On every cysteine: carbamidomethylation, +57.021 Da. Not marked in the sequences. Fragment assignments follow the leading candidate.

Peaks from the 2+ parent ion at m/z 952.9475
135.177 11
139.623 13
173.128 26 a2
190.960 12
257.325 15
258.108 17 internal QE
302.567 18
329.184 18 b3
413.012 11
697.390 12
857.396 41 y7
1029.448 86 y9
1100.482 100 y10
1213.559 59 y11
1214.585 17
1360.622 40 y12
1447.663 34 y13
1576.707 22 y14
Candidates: {"SLQESFIAGDTYETSTR": 0.90}
Mods: none | Chemical formula: C81H125N21O32 | Calculated mass: 1903.8800 Da | Share of listed intensity explained: 80% | Bond coverage: 7 of 16 | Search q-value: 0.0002 | Source protein: BTB domain transcription factor (ASPBRDRAFT_178093, A0A1L9UKB6) | Protein positions: 457-473 | Measured neutral mass: 1903.880 Da

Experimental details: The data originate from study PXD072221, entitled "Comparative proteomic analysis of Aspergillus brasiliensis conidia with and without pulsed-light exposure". Sample: Aspergillus brasiliensis CBS 101740. Experimental condition: strain: CBS 101740; material: conidia; treatment: pulsed light; dose: 1.24 J/cm2. Digestion was done with trypsin. MS used: Q Exactive HF.